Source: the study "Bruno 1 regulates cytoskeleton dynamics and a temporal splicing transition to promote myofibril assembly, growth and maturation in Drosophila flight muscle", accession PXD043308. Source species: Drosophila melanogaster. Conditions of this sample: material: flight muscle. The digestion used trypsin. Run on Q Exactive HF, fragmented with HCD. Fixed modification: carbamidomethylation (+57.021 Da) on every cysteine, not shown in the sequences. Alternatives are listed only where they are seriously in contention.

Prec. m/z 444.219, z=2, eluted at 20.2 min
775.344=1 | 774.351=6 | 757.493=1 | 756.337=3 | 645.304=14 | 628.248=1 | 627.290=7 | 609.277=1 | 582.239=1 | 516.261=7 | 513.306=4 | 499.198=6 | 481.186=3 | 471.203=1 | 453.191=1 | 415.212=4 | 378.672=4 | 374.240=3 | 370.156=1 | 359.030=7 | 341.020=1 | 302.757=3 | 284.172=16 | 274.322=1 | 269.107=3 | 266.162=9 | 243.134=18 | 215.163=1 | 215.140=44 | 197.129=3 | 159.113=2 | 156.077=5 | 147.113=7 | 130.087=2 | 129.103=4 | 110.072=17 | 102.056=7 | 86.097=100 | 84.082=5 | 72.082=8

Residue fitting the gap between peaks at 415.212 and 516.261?
They sit 101.049 apart, and that matches threonine (T) (residue mass 101.048).

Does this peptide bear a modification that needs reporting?
No modifications to list.

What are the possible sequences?
LEETMHK
Probability correct: 99%

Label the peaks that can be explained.
K-17 immonium = 84.082, L/I immonium = 86.097, E immonium = 102.056, H immonium = 110.072, y1-18 = 129.103, y1-17 = 130.087, y1 = 147.113, a2 = 215.140, b2 = 243.134, y2-18 = 266.162, internal-MH = 269.107, y2 = 284.172, internal-TMH = 370.156, y6-18^2 = 378.672, y3 = 415.212, internal-ETMH = 499.198, y4 = 516.261, y5-18 = 627.290, y5 = 645.304, y6-18 = 756.337, y6 = 774.351

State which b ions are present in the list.
b2.

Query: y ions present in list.
y1, y2, y3, y4, y5 and y6.

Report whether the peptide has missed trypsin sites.
Zero.

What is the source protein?
Titin (sls, Q9I7U4), residues 3656 to 3662; number of other genes with the same peptide: 1.